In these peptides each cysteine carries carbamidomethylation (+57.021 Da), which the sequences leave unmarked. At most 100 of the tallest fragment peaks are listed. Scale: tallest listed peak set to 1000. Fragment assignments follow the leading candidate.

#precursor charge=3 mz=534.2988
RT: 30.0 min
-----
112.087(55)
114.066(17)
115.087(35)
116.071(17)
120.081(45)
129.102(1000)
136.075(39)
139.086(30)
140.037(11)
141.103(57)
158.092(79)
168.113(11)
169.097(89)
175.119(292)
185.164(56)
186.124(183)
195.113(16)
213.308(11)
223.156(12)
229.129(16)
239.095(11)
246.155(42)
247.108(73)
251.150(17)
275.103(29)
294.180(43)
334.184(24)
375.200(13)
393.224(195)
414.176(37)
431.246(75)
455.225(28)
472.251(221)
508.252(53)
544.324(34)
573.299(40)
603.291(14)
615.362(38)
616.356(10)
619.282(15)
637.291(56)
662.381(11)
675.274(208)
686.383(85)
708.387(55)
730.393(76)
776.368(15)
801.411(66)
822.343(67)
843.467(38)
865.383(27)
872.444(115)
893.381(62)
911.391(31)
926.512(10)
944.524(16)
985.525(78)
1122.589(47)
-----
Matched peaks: 175.12 = y_1 +R, 375.20 = y_3 +AE, 472.25 = y_4 +P, 573.30 = y_5 +T, 686.38 = y_6 +L, 801.41 = y_7 +D, 872.44 = y_8 +A, 985.53 = y_9 +L, 1122.59 = y_10 +H, 708.39 = y_13(2+) +PPV, 186.12 = b_2 +GK, 616.36 = b_6, 158.09 = y_1-17, 455.23 = y_4-17, 168.11 = b_2-18, 169.10 = b_2-17, 294.18 = int. PPV, 544.32 = int. PPVHL, 615.36 = int. PPVHLA, 112.09 = R-17 immonium
Sequences that fit:
1. GKPPVHLADLTPAER, probability 98%
PTMs: none; Calculated mass: 1599.8733 Da; Matched intensity: 38%; Neutral mass: 1599.875 Da

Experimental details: Source organism: Microbacterium sp. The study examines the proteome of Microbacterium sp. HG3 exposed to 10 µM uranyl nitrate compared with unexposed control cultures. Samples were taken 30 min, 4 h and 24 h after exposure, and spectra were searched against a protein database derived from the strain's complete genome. Sample details: strain: HG3. enzyme=trypsin. The experiment used Q Exactive HF as its mass spectrometer.